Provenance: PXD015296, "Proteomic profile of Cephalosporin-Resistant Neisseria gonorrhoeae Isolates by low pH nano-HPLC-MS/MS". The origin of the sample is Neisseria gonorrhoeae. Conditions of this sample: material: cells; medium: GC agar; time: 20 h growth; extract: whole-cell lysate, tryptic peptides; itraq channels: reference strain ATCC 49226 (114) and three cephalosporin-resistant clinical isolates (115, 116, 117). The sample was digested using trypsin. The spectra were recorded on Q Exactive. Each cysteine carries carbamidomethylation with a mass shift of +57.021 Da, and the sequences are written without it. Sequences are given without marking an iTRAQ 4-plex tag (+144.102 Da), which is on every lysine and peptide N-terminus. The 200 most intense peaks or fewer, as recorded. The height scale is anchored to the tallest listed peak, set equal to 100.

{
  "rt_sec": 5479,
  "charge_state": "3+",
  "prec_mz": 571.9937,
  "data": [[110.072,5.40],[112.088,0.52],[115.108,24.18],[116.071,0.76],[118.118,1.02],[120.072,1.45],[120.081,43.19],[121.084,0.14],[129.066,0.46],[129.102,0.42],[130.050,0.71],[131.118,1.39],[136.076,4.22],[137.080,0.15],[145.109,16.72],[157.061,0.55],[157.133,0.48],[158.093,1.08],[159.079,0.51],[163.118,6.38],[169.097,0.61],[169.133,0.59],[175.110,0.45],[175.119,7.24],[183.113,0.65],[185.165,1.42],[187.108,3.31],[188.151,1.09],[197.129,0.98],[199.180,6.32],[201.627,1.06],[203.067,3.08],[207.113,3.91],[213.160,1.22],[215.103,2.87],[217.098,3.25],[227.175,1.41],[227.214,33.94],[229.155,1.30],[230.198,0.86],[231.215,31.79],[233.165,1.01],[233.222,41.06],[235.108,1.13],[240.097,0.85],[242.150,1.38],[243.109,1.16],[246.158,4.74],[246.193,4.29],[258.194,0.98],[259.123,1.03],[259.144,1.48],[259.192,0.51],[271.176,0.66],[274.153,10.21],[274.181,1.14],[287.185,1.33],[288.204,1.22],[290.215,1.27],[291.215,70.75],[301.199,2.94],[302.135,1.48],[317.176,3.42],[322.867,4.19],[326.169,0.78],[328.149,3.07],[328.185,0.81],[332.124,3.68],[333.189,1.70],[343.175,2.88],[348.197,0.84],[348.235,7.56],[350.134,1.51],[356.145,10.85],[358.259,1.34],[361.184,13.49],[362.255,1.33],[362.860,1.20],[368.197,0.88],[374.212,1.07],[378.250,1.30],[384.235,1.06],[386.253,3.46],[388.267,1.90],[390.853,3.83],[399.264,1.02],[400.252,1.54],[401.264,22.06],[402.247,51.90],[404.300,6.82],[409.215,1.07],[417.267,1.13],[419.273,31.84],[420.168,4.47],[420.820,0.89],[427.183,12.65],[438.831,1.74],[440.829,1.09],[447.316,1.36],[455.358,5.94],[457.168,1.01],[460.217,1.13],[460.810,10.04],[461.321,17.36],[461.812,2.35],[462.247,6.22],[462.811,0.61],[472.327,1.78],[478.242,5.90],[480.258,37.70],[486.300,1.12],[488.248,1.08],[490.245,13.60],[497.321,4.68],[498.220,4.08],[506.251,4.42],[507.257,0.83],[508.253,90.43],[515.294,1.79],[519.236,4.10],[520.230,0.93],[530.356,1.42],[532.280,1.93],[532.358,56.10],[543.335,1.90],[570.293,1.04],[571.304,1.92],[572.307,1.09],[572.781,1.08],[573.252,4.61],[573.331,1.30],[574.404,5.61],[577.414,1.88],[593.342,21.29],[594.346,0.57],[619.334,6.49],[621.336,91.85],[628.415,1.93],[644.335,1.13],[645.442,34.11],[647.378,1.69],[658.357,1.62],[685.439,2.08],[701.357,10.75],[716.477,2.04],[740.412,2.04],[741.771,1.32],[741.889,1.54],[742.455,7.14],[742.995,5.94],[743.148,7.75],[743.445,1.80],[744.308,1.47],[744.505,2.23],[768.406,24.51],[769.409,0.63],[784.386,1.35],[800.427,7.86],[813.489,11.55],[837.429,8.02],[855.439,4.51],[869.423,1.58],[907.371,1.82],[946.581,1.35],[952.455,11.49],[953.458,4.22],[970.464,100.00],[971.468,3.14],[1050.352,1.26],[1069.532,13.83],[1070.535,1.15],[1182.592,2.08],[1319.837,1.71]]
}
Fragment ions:
ion	m/z
reporter	115.108
imm. F	120.081
imm. F iso1	121.084
tag ion	145.109
internal-VL-CO	185.165
internal-DV-CO	187.108
internal-LL-CO	199.180
y2-NH3(2+)	201.627
internal-SD	203.067
internal-SF-CO	207.113
internal-VL	213.160
internal-DV	215.103
internal-SF-H2O	217.098
internal-LL	227.175
internal-SF	235.108
internal-LQ	242.150
a1	246.158
b1	274.153
y1	291.215
internal-SDV	302.135
internal-DVL	328.185
internal-FSD-H2O	332.124
a2	333.189
b2-H2O	343.175
internal-FSD	350.134
b2	361.184
y2-H2O	401.264
y2-NH3	402.247
y2	419.273
a3	480.258
b3-H2O	490.245
b3	508.253
y3	532.358
a4	593.342
a4 iso1	594.346
b4	621.336
y4-NH3	628.415
y4	645.442
a5	740.412
y5	744.505
b5	768.406
b5 iso1	769.409
b6-H2O	837.429
b6	855.439
b7-H2O	952.455
b7-H2O iso1	953.458
b7	970.464
b7 iso1	971.468
b8	1069.532
b8 iso1	1070.535
Leading candidate: ESFIFSDVLLQK, probability 99%
Modified residues: only the fixed ones; Molecular formula: C75[13C]6H128N16[15N]2O22; Theoretical neutral mass: 1712.9593 Da; Error: +0.0 ppm; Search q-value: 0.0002; Residues the ladder does not order: none